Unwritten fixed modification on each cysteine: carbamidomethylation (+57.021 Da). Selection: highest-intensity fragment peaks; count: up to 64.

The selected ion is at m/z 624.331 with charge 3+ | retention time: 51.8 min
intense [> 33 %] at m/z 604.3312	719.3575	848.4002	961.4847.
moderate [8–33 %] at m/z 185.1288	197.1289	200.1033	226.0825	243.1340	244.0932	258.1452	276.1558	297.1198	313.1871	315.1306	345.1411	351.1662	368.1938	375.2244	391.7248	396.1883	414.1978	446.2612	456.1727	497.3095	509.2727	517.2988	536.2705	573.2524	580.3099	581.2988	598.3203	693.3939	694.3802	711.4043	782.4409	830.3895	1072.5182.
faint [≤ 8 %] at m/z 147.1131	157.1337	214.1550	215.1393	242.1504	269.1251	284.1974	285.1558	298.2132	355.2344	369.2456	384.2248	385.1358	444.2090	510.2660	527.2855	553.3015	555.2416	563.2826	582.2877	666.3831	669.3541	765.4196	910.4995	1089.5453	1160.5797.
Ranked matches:
* ENAVLALAQIEN[Deamidated]SAAVEK [confident]
Formula: C80H135N21O30
Matched intensity: 86%
Bonds covered: 16 of 17
Species: Homo sapiens
Observed mass: 1869.971 Da
Labelled peaks:
y1: 147.1131
y2: 276.1558
y3: 375.2244
y4: 446.2612
y5: 517.2988
y6: 604.3312
y7: 719.3575
y8: 848.4002
y9: 961.4847
y10: 1089.5453
y11: 1160.5797
b2: 244.0932
b3: 315.1306
b4: 414.1978
b5: 527.2855
b6: 598.3203
b7: 711.4043
b8: 782.4409
b9: 910.4995
y2-H2O: 258.1452
y8-H2O: 830.3895
y10-NH3: 1072.5182
y10-H2O++: 536.2705
b2-H2O: 226.0825
b3-H2O: 297.1198
b4-H2O: 396.1883
b5-H2O: 509.2727
b6-H2O: 580.3099
b6-NH3: 581.2988
b7-H2O: 693.3939
b7-NH3: 694.3802
b8-NH3: 765.4196
LA-CO internal: 157.1337
LA internal: 185.1288
AQ internal: 200.1033
QI-CO internal: 214.1550
IE-CO internal: 215.1393
QI internal: 242.1504
IE internal: 243.1340
AVL internal: 284.1974
NAV internal: 285.1558
LAL internal: 298.2132
LAQ internal: 313.1871
N[Deamidated]SAA internal: 345.1411
AVLA internal: 355.2344
ALAQ internal: 384.2248

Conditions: Taxon: Homo sapiens. Fragmentation type: HCD.